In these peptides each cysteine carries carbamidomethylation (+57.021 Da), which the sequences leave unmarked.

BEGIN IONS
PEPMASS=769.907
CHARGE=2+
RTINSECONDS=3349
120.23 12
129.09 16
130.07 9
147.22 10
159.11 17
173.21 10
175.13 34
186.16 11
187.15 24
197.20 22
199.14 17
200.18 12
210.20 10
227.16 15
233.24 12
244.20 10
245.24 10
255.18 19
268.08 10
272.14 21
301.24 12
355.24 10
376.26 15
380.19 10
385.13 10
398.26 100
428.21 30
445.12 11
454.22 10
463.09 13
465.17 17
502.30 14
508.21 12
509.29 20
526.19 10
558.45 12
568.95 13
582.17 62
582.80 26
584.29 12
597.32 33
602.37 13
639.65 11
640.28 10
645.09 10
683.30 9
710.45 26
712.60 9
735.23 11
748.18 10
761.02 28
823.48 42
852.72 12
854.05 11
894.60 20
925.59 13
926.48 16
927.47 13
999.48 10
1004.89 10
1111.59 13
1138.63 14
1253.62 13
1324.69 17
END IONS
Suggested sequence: LTADDEALLAQPGPK
Match probability: 99%
PTMs: none
Elemental formula: C67H111N17O24
Intensity explained: 42%
Backbone bonds with an ion: 12 of 14
From protein: Pyruvate carboxylase (pca, I7G857)
Protein positions: 939-953
Residues the ladder does not order: L1-T2, D5-E6
Explained peaks: 129.09 is y1-H2O, 147.22 is y1, 187.15 is a2, 197.20 is b2-H2O, 227.16 is y2-NH3, 244.20 is y2, 268.08 is b3-H2O, 301.24 is y3, 380.19 is y4-H2O, 398.26 is y4, 508.21 is y5-H2O, 509.29 is y5-NH3, 526.19 is y5, 597.32 is y6, 710.45 is y7, 761.02 is p-H2O++, 823.48 is y8, 894.60 is y9, 1138.63 is y11, 1253.62 is y12, 1324.69 is y13

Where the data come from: This one is from Mycolicibacterium smegmatis. Experimental condition: material: whole cells; medium: Middlebrook 7H9; time: mid-exponential phase (OD600 0.8); genotype: nagA deletion mutant. Protein cleavage by trypsin. Data were collected on Orbitrap Fusion. MS2 resolution: low (0.5 m/z tolerance).